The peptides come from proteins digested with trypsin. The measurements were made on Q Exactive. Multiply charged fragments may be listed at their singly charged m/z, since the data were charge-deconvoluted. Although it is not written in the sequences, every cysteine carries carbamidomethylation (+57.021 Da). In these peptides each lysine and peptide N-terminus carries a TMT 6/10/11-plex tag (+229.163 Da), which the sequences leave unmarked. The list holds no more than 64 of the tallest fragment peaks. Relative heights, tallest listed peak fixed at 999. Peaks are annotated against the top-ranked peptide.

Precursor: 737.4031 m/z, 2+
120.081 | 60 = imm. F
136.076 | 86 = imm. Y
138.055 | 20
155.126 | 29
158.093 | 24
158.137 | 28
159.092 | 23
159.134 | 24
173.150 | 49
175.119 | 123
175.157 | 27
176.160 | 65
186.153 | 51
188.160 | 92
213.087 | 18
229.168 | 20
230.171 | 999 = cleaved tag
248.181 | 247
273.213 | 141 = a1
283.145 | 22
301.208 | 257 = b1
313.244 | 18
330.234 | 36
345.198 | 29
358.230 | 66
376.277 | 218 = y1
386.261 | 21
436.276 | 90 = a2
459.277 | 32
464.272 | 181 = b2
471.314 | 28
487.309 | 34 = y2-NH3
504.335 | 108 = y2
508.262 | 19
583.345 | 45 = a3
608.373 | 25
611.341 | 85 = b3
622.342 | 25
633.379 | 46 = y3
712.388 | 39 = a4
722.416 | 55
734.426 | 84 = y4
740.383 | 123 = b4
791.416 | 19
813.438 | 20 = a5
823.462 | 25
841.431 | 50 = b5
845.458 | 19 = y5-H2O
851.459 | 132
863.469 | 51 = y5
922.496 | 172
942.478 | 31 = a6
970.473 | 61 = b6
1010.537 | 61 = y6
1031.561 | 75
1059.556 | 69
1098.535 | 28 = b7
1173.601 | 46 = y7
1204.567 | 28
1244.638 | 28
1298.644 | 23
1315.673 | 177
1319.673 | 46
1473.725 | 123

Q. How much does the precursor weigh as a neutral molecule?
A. 1472.792 Da = 2 × (m/z − 1.00728).

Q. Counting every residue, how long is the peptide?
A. The peptide has 8 residues.

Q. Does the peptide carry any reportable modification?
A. Modifications to report: none.

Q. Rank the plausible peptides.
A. AYFETEQK (prob. 99%)